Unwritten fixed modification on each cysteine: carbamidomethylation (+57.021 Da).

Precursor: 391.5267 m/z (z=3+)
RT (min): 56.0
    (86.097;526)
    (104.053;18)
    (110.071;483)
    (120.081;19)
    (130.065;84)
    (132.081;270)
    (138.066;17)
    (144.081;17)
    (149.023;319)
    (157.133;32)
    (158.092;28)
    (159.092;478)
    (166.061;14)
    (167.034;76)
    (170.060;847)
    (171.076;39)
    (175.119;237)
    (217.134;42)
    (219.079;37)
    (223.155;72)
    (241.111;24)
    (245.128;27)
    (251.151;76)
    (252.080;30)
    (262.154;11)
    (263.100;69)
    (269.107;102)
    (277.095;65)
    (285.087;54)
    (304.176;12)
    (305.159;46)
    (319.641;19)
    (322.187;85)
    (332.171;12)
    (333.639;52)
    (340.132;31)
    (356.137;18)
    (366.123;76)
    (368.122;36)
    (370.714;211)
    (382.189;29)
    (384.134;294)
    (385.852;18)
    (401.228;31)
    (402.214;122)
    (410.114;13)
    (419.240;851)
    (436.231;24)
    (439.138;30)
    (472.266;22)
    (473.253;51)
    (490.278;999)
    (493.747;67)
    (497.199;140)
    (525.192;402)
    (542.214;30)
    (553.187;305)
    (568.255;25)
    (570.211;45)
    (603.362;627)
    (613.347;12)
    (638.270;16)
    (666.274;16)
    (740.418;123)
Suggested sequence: WDMHIAPFR 0.99
Modified residues: none
Molecular formula: C55H77N15O12S
Calculated mass: 1171.5597 Da
Mass error: -1.2 ppm
Intensity explained: 65%
Cleavages seen: 8 of 8
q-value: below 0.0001
From protein: Multicopper oxidase (SMACR_03042, A0A8S8ZTW7)
Location: 533-541
Observed mass: 1171.558 Da
Order taken from the database: none
Annotated peaks:
| m/z | ion |
|---|---|
| 86.097 | L/I immonium |
| 104.053 | M immonium |
| 110.071 | H immonium |
| 120.081 | F immonium |
| 158.092 | y1-NH3 |
| 159.092 | W immonium |
| 175.119 | y1 |
| 217.134 | internal PF-CO |
| 223.155 | internal HI-CO |
| 241.111 | internal MH-CO |
| 245.128 | internal PF |
| 251.151 | internal HI |
| 269.107 | internal MH |
| 304.176 | y2-H2O |
| 305.159 | y2-NH3 |
| 322.187 | y2 |
| 370.714 | y6^2 |
| 382.189 | internal MHI |
| 384.134 | internal DMH |
| 385.852 | precursor-NH3^3 |
| 401.228 | y3-H2O |
| 402.214 | y3-NH3 |
| 419.240 | y3 |
| 436.231 | y7^2 |
| 472.266 | y4-H2O |
| 473.253 | y4-NH3 |
| 490.278 | y4 |
| 493.747 | y8^2 |
| 542.214 | a4 |
| 570.211 | b4 |
| 603.362 | y5 |
| 740.418 | y6 |

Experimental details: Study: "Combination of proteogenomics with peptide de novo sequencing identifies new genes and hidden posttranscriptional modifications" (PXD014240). The sample was sourced from Sordaria macrospora. Sample details: strain: R19027 (wild type); genotype: wild type; genome: PRJNA391581; material: mycelium; time: 7 days; medium: BMM liquid medium; method: trypsin digestion, pH 8. Digestion was done with trypsin.